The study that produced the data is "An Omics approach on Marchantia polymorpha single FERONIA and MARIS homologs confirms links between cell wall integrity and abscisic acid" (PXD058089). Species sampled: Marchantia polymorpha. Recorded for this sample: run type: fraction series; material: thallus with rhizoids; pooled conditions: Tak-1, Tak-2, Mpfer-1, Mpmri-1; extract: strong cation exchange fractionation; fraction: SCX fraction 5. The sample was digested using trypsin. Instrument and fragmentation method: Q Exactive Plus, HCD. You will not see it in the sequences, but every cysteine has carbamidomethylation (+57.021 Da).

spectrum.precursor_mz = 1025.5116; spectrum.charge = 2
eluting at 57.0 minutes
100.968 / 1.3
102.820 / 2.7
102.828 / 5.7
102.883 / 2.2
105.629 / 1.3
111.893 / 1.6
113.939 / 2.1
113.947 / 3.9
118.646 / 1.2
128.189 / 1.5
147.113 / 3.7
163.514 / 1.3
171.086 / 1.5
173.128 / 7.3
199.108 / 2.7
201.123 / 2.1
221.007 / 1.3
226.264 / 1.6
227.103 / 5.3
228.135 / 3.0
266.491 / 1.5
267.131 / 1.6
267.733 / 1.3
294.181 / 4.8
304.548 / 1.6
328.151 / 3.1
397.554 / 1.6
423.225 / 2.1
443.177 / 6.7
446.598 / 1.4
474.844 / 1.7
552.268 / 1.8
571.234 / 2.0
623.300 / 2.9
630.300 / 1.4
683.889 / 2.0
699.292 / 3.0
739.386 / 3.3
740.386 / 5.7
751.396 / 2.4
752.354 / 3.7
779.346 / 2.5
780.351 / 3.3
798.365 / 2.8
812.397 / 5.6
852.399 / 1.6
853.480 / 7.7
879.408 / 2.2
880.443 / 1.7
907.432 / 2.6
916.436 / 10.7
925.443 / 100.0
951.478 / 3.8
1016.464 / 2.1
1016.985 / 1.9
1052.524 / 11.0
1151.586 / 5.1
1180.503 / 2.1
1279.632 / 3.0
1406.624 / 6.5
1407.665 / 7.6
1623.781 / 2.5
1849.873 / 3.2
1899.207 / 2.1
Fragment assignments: 147.11 (y1 +K) | 294.18 (y2 +F) | 423.23 (y3 +E) | 552.27 (y4 +E) | 623.30 (y5 +A) | 751.40 (y6 +K) | 880.44 (y7 +E) | 951.48 (y8 +A) | 1052.52 (y9 +T) | 1151.59 (y10 +V) | 1623.78 (y14) | 812.40 (y14^2) | 1849.87 (y16 +PE) | 925.44 (y16^2) | 201.12 (b2 +SI) | 916.44 (y16-18^2) | 173.13 (a2) | 1016.99 (p-17^2) | 199.11 (int(PE-28)) | 227.10 (int(PE)) | 228.14 (int(QV)) | 328.15 (int(PET)) | 443.18 (int(PETD)) | 571.23 (int(PETDQ)) | 699.29 (int(PETDQQ))
Putative IDs:
#1 SIPETDQQVTAEKAEEFK - 0.90
Modifications: none | Matched intensity: 66% | Bond coverage: 12 of 17 | Observed mass: 2049.009 Da | Stretches of unproven order: S1-I2, P3-E4, T5-Q8